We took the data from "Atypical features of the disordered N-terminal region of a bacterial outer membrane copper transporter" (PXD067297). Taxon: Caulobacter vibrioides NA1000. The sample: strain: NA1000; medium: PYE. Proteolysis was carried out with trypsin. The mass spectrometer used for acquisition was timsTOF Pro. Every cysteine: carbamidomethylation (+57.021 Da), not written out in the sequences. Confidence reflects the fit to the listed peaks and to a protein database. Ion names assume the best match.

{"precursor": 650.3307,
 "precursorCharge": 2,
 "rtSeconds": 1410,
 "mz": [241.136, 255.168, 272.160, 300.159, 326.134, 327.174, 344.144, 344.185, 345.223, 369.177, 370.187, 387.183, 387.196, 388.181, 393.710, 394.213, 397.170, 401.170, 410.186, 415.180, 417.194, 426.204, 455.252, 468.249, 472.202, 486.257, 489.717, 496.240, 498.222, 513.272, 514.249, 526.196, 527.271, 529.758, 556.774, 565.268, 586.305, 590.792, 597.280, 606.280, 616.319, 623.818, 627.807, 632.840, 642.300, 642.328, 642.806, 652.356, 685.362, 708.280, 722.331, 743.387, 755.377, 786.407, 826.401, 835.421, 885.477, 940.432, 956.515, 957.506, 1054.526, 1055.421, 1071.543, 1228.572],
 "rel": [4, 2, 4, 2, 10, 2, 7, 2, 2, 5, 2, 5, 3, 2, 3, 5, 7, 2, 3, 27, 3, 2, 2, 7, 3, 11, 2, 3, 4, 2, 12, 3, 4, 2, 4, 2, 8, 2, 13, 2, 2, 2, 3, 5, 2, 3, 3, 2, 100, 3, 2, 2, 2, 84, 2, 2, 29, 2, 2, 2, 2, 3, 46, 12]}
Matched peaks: 345.223 (y3 +VAR), 685.362 (y6 +PQD), 786.407 (y7 +T), 393.710 (y7^2), 885.477 (y8 +V), 956.515 (y9 +A), 1071.543 (y10 +D), 344.144 (b3 +EVD), 415.180 (b4 +A), 514.249 (b5 +V), 527.271 (y10-H2O^2), 326.134 (b3-H2O), 397.170 (b4-H2O), 496.240 (b5-H2O), 597.280 (b6-H2O), 486.257 (a5), 272.160 (internal AVT)
Leading candidate: EVDAVTPQDVAR, probability 99%
Mods: none; Formula: C54H90N16O21; Precursor error: +0.2 ppm; Bonds covered: 6 of 11; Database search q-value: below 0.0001; Protein match: Zinc protease (CCNA_03509, A0A0H3CBS2); Taxon: Caulobacter vibrioides